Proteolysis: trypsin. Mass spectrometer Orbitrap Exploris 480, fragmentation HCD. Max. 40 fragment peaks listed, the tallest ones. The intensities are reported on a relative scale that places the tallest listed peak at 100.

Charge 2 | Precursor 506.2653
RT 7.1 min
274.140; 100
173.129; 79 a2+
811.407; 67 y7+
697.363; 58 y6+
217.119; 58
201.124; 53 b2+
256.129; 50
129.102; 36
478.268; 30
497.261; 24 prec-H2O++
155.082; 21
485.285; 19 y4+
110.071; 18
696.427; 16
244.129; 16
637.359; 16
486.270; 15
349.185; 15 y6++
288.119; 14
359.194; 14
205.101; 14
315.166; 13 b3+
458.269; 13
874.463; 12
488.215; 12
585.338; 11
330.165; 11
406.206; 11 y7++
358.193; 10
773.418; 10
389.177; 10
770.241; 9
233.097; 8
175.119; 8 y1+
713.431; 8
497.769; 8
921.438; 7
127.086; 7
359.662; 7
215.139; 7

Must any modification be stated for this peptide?
No modification to report.

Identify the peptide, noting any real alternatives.
TVNPDNPVR, 0.90

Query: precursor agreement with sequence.
The calculated m/z is 506.2645, so the error is +1.5 ppm.

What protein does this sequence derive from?
Carbon monoxide dehydrogenase (SAMN02745219_00981, A0A1M6DNC7, Desulfofundulus thermosubterraneus), residues 441 to 449.